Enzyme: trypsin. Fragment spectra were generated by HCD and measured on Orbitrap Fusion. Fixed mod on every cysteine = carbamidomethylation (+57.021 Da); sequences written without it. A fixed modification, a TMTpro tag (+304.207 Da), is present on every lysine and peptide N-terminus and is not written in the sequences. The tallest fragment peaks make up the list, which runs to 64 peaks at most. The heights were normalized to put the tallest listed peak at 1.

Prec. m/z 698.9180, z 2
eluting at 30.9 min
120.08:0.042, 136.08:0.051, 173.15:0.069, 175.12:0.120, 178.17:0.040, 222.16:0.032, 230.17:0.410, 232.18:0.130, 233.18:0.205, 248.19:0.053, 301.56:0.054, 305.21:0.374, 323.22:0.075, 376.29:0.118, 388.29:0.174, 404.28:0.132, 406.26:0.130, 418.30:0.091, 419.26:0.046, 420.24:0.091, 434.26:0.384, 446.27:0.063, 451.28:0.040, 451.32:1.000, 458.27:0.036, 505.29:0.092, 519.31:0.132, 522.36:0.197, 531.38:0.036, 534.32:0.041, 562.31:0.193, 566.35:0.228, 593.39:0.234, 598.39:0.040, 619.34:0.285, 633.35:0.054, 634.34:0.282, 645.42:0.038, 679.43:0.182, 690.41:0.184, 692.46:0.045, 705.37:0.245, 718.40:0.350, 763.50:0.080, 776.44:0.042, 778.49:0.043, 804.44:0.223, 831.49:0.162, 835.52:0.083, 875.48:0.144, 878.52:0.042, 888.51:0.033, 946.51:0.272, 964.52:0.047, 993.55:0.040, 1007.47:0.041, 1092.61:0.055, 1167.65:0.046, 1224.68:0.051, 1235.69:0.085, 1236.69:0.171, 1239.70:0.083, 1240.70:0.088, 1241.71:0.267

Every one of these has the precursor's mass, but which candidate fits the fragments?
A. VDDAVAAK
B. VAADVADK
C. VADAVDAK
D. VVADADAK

Choose A, VDDAVAAK. A count of matched b and y ions gives 14 for A, 6 for B, 6 for C and 6 for D.

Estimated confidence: 0.99
Labelled peaks:
mz,ion
305.21,intact tag
376.29,a1
404.28,b1
451.32,y1
519.31,b2
522.36,y2
593.39,y3
634.34,b3
690.41,precursor-NH3++
692.46,y4
705.37,b4
763.50,y5
804.44,b5
875.48,b6
878.52,y6
946.51,b7
993.55,y7